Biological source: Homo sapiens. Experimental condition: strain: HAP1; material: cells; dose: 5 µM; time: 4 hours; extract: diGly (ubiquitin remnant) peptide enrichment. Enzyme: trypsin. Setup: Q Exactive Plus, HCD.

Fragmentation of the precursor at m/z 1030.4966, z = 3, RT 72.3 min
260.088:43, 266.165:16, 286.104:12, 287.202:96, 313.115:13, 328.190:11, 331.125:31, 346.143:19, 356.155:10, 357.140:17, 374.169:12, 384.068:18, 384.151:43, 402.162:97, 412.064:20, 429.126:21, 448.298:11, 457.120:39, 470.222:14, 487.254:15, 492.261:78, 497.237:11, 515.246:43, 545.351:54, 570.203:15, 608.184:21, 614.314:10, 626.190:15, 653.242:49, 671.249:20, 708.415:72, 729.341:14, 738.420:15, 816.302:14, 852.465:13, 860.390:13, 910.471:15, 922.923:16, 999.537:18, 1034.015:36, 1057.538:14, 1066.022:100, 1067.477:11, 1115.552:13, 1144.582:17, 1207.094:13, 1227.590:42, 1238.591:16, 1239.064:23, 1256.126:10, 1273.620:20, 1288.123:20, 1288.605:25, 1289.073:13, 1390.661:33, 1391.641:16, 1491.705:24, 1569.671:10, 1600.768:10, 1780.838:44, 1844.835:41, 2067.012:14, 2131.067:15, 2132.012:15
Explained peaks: 448.30 -> y4+; 545.35 -> y5+; 708.42 -> y6+; 910.47 -> y8+; 1057.54 -> y9+; 1144.58 -> y10+; 1273.62 -> y11+; 1600.77 -> y13+; 1844.84 -> y15+; 922.92 -> y15++; 1066.02 -> y18++; 1115.55 -> y19++; 1238.59 -> y21++; 1288.12 -> y22++; 260.09 -> b3+; 331.13 -> b4+; 402.16 -> b5+; 515.25 -> b6+; 614.31 -> b7+; 729.34 -> b8+; 860.39 -> b9+; 1780.84 -> y15-CH4SO+; 1034.02 -> y18-CH4SO++; 1256.13 -> y22-CH4SO++; 313.12 -> b4-H2O+; 384.15 -> b5-H2O+; 497.24 -> b6-H2O+; 374.17 -> a5+; 487.25 -> a6+; 287.20 -> int PGK[+4.0251]; 328.19 -> int IVD; 346.14 -> int VDM
Best hit: SGDAAIVDMVPGK[+4.0251]PM[+15.9949]C[+125.0477]VESFSDYPPLGR[+6.0201] (probable)
Observed mass: 3088.468 Da